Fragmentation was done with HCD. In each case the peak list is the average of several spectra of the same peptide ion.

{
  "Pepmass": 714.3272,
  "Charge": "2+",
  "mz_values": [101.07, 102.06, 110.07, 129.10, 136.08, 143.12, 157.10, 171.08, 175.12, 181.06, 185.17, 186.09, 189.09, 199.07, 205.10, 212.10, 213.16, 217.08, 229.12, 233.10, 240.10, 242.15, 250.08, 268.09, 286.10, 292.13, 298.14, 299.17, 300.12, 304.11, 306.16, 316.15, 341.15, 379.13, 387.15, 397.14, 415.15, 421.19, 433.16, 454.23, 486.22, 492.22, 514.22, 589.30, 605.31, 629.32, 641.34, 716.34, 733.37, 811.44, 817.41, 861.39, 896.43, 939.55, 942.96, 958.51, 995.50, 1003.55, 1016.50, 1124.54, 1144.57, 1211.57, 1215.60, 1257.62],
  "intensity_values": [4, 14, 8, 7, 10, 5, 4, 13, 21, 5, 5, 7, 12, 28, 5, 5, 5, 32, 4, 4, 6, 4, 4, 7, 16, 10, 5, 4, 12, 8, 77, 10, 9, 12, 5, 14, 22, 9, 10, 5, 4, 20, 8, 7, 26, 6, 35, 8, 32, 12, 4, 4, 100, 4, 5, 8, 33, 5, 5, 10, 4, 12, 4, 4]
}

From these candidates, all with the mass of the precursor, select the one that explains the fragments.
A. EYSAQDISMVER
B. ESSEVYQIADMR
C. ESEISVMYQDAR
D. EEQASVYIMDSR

Answer B: ESSEVYQIADMR.

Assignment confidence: 99%
Interpreted peaks:
  101.07 Q immonium
  102.06 a1
  136.08 Y immonium
  175.12 y1
  189.09 a2
  199.07 b2-H2O
  217.08 b2
  229.12 internal EV
  242.15 internal QI
  286.10 b3-H2O
  292.13 internal YQ
  298.14 internal SEV-H2O
  304.11 b3
  306.16 y2
  316.15 internal SEV
  415.15 b4-H2O
  421.19 y3
  433.16 b4
  492.22 y4
  514.22 b5-H2O
  605.31 y5
  716.34 y6-NH3
  733.37 y6
  896.43 y7
  995.50 y8
  1124.54 y9
  1211.57 y10